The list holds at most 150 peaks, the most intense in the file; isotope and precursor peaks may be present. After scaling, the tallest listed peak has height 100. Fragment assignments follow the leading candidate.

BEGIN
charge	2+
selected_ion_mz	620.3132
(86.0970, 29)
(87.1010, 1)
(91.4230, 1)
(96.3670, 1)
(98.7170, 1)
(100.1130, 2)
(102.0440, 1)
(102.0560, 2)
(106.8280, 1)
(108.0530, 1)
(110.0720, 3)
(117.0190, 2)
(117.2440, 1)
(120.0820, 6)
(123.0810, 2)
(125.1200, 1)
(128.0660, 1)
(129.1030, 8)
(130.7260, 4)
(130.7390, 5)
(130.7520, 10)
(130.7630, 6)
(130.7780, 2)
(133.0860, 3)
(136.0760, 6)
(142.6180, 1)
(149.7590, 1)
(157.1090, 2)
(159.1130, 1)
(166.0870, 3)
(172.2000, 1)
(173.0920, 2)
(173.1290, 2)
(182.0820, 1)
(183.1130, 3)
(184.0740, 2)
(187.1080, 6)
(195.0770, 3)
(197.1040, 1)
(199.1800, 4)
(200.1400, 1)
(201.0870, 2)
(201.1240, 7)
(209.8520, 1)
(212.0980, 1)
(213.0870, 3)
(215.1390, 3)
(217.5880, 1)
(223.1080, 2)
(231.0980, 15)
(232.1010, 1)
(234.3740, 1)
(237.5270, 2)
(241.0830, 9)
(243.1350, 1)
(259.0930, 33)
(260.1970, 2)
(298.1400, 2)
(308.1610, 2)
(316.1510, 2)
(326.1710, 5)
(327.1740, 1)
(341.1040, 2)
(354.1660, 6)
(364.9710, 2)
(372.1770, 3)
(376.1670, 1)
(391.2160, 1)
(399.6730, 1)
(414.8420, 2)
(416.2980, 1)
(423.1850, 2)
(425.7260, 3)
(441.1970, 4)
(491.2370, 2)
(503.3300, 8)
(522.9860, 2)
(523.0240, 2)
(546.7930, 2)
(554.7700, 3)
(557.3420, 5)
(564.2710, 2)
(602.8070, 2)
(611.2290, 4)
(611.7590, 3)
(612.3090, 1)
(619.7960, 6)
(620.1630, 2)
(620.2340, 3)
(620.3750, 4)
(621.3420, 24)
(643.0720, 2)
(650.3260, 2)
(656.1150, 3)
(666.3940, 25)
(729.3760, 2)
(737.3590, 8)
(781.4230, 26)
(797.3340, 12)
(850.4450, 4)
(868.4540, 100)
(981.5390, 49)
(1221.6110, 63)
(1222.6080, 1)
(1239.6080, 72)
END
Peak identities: 260.1970 y2 +KL; 416.2980 y3 +R; 503.3300 y4 +S; 666.3940 y5 +Y; 781.4230 y6 +D; 391.2160 y6++; 868.4540 y7 +S; 981.5390 y8 +I; 259.0930 b2 +EE; 372.1770 b3 +I; 554.7700 b9++; 850.4450 y7-H2O; 425.7260 y7-H2O++; 546.7930 y9-H2O++; 241.0830 b2-H2O; 354.1660 b3-H2O; 441.1970 b4-H2O; 102.0560 a1; 231.0980 a2; 173.1290 internal IS-CO; 183.1130 internal IS-H2O; 201.1240 internal IS; 215.1390 internal EI-CO; 243.1350 internal EI; 298.1400 internal ISD-H2O; 316.1510 internal ISD; 86.0970 immonium L/I; 136.0760 immonium Y; 87.1010 immonium L/I M+1; 232.1010 a2 M+1
First choice: EEISDYSRKL
Posterior probability: 99%
Modifications: none
Elemental formula: C53H86N14O20
Explained intensity: 50%
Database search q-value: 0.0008
From protein: E3 ubiquitin-protein ligase TRIM23 (TRIM23, P36406)
Taxon: Homo sapiens
Observed mass: 1238.612 Da

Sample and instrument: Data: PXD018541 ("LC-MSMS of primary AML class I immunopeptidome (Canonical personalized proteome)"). Sample species: Homo sapiens. Recorded for this sample: material: xenograft tumor from NSG mouse; clinical group: acute myeloid leukemia; extract: MHC class I peptides. Which protease was used? None; the peptides were measured undigested. Source instrument: Q Exactive HF.